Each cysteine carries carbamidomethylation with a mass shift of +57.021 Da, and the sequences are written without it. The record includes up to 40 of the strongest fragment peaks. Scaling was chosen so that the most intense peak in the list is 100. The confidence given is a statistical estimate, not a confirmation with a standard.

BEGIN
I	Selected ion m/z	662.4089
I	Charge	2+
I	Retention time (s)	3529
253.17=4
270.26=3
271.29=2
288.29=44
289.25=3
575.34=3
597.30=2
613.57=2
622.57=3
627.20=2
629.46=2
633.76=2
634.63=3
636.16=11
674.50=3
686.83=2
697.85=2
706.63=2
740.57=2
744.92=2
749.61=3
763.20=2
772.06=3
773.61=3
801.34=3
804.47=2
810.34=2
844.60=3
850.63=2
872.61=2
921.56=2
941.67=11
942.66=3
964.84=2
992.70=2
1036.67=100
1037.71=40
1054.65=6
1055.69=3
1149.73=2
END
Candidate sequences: no peptide assigned
Neutral mass: 1322.803 Da

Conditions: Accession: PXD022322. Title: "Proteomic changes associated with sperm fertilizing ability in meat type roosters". The sample was prepared from Gallus gallus. The sample: material: spermatozoa. Protease used: trypsin. The peptides were measured on LTQ Orbitrap Velos. Fragments were measured at unit resolution, so match them within 0.5 m/z.